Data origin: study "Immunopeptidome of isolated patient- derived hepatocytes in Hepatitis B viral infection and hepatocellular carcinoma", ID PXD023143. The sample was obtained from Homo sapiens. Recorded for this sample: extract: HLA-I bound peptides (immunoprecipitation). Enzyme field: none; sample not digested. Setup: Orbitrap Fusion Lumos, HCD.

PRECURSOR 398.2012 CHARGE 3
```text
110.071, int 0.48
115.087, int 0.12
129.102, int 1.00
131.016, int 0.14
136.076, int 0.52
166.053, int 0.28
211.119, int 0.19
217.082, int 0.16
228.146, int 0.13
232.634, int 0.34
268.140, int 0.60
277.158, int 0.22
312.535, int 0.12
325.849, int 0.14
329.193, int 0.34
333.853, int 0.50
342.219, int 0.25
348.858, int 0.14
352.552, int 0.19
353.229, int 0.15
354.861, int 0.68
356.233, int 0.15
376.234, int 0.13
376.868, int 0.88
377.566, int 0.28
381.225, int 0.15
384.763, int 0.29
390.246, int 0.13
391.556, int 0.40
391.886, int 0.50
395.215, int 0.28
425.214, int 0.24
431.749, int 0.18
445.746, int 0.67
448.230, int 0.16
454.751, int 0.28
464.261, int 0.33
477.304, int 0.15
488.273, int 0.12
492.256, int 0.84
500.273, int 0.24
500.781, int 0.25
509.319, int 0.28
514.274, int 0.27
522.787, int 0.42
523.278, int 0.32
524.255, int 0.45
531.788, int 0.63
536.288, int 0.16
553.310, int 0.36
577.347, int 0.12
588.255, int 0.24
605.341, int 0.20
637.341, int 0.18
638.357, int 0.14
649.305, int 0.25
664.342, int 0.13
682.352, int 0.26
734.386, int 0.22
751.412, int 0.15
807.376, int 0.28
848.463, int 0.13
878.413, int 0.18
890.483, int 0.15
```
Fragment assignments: 166.053 [y1 +M[Oxidation]], 588.255 [y4 +ERH], 228.146 [b2 +AR], 329.193 [b3 +T], 492.256 [b4 +Y], 605.341 [b5 +L], 734.386 [b6 +E], 890.483 [b7 +R], 445.746 [b7²⁺], 514.274 [b8²⁺ +H], 395.215 [y3-CH4SO], 524.255 [y4-CH4SO], 637.341 [y5-CH4SO], 211.119 [b2-NH3], 464.261 [a4], 577.347 [a5], 376.868 [prec-CH4SO³⁺], 110.071 [imm(H)], 136.076 [imm(Y)]
ID: ARTYLERHM[Oxidation], probability 0.99
Modifications: oxidation on M9; Share of listed intensity explained: 36%; Cleavages seen: 7 of 8; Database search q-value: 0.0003; Protein's organism: Homo sapiens; Residues whose order the peaks leave open: A1-R2